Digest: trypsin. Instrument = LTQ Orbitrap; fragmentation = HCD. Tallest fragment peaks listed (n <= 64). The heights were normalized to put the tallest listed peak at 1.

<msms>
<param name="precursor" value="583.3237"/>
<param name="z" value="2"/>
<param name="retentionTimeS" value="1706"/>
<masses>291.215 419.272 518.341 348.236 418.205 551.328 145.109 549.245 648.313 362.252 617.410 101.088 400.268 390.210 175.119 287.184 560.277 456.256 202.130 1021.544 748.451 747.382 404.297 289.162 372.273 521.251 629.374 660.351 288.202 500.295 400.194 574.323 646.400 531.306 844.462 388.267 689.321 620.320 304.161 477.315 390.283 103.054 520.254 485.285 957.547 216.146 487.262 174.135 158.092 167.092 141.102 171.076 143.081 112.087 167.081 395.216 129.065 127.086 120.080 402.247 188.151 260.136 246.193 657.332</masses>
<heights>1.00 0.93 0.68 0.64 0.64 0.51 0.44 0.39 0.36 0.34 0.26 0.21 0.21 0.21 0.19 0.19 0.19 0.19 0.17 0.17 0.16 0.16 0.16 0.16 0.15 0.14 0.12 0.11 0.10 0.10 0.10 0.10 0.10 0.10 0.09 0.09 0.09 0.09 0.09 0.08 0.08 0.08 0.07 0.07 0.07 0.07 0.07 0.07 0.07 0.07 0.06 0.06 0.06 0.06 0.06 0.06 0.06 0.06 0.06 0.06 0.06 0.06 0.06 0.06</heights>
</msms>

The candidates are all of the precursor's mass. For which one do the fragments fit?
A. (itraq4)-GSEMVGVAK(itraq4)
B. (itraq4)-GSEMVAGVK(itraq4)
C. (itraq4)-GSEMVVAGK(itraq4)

C: (itraq4)-GSEMVVAGK(itraq4).

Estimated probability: 0.90
Peak identities: 129.065 internal AG, 145.109 tag ion, 174.135 a1, 202.130 b1, 289.162 b2, 291.215 y1, 348.236 y2, 390.210 a3, 400.194 b3-H2O, 402.247 y3-NH3, 418.205 b3, 419.272 y3, 518.341 y4, 521.251 a4, 549.245 b4, 574.323 parent-H2O^2, 617.410 y5, 620.320 a5, 648.313 b5, 747.382 b6, 748.451 y6